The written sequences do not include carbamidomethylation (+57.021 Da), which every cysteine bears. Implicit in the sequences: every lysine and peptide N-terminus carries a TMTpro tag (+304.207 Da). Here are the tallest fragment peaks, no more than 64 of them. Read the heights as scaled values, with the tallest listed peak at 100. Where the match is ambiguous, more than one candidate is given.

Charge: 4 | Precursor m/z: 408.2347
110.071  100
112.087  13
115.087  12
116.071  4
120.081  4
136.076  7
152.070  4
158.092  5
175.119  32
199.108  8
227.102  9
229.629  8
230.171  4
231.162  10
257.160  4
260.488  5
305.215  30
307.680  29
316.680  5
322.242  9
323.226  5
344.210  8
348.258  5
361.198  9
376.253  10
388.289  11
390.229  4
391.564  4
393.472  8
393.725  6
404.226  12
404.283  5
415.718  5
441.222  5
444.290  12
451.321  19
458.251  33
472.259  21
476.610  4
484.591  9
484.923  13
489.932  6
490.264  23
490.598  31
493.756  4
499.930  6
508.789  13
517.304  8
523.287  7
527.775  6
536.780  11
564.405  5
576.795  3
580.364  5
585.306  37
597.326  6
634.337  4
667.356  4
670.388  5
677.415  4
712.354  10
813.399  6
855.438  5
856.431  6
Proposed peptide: RPELTDRPWR [99%]
PTMs: only the fixed ones | Chemical formula: C66[13C]7H117N21[15N]2O19 | Calculated mass: 1628.9072 Da | Bond coverage: 8 of 9 | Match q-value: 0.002 | Protein match: Protein Shroom2 (SHROOM2, Q13796) | Taxon: Homo sapiens | Observed mass: 1628.910 Da
Annotation: [(112.087, "immonium R-NH3"), (158.092, "y1-NH3+"), (175.119, "y1+"), (229.629, "y3++"), (231.162, "b1++"), (305.215, "whole tag"), (307.680, "y4++"), (344.210, "b3++"), (361.198, "y2+"), (391.564, "b7+++"), (415.718, "y6++"), (441.222, "y3-NH3+"), (458.251, "y3+"), (472.259, "y7++"), (508.789, "b6++"), (527.775, "y8-H2O++"), (536.780, "y8++"), (576.795, "y9-NH3++"), (585.306, "y9++"), (597.326, "y4-NH3+"), (670.388, "b3-NH3+"), (712.354, "y5-NH3+"), (813.399, "y6-NH3+")]

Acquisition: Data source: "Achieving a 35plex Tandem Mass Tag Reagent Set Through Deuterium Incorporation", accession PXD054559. Sample origin: Homo sapiens. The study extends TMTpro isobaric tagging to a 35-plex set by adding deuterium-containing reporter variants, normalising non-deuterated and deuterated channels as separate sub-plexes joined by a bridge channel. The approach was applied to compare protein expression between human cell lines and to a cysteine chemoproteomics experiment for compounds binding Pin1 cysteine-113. Experimental condition: material: cells. Digestion protease: trypsin. Fragmentation | HCD.